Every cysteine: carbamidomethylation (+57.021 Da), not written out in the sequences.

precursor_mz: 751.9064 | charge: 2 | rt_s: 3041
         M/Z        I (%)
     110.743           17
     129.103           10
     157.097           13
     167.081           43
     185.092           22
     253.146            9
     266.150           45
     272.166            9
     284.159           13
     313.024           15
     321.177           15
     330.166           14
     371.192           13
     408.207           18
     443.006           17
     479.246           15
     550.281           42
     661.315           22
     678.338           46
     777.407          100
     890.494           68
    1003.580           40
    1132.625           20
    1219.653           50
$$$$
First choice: PSVSELIVQAASSSK [99%]
Modified residues: none | Chemical formula: C64H111N17O24 | Calculated mass: 1501.7988 Da | Mass error: -0.4 ppm | Cleavages seen: 11 of 14 | Species: Homo sapiens
Fragment assignments: 321.177 (y3); 408.207 (y4); 479.246 (y5); 550.281 (y6); 678.338 (y7); 777.407 (y8); 890.494 (y9); 1003.580 (y10); 1132.625 (y11); 1219.653 (y12); 185.092 (b2); 284.159 (b3); 371.192 (b4); 129.103 (y1-H2O); 661.315 (y7-NH3); 167.081 (b2-H2O); 266.150 (b3-H2O); 157.097 (a2); 330.166 (int SEL)

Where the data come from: Sample: Homo sapiens. The spectra were recorded with HCD fragmentation.